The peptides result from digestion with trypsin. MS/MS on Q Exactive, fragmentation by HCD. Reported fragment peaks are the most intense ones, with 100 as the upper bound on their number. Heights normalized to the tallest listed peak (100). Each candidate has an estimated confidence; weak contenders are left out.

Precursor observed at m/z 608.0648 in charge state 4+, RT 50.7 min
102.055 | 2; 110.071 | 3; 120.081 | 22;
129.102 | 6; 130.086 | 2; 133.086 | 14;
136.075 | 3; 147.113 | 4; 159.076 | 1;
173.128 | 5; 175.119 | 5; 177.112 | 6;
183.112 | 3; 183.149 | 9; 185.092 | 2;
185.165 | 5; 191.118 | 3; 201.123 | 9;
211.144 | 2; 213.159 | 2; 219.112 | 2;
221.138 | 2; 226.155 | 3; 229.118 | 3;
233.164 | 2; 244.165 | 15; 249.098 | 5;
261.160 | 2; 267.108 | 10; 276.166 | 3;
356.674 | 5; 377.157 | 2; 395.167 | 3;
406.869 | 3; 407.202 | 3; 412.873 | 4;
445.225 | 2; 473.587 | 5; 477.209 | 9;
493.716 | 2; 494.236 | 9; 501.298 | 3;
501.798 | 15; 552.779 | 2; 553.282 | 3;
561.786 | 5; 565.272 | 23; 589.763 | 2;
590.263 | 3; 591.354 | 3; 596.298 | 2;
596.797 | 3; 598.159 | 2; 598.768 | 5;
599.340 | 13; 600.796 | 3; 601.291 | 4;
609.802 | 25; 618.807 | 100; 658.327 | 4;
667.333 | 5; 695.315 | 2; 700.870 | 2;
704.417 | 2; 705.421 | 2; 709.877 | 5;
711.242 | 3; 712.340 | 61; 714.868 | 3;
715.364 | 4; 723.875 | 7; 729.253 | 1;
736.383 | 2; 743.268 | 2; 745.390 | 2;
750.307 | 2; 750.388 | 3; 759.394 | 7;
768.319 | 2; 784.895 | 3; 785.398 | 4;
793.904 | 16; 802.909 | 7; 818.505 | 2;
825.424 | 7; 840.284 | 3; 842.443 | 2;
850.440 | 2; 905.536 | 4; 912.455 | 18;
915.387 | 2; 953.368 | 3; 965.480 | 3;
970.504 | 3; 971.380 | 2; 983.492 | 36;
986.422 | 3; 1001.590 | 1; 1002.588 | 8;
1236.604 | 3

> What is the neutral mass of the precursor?
2428.230 Da, obtained as 4 × (m/z − 1.00728).

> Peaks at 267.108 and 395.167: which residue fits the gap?
The spacing of 128.059 matches glutamine (Q), whose residue mass is 128.059.

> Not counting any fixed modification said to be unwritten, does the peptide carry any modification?
Yes, the peptide bears dioxidation on W19.

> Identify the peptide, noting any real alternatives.
EHQKGRPTSTNPIASIFAW(+31.99)TR
Estimated probability: 0.90
Other possibilities: none close

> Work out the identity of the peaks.
a1 (102.06), H immonium (110.07), F immonium (120.08), int. AS (159.08), int. SI-CO (173.13), y1 (175.12), int. SI-H2O (183.11), int. PI-CO (183.15), int. FA-CO (191.12), int. SI (201.12), int. PI (211.14), int. FA (219.11), int. IF-CO (233.16), b2-H2O (249.10), int. IF (261.16), b2 (267.11), y2 (276.17), y5++ (356.67), b3-H2O (377.16), b3 (395.17), b11+++ (412.87), b12+++ (445.23), y3-NH3 (477.21), y3 (494.24), b10-H2O++ (552.78), b10-H2O++ M+1 (553.28), b10++ (561.79), y4 (565.27), b11-H2O++ (609.80), b11++ (618.81), b12-H2O++ (658.33), b12++ (667.33), y5-NH3 (695.32), y5 (712.34), b13-H2O++ (714.87), b13-NH3++ (715.36), b13++ (723.88), b6 (736.38), b14-H2O++ (750.39), b14++ (759.39), b15-H2O++ (793.90), b15++ (802.91), y6 (825.42), b16-H2O++ (850.44), y7 (912.46), y8-H2O (965.48), y8 (983.49), b11 (1236.60)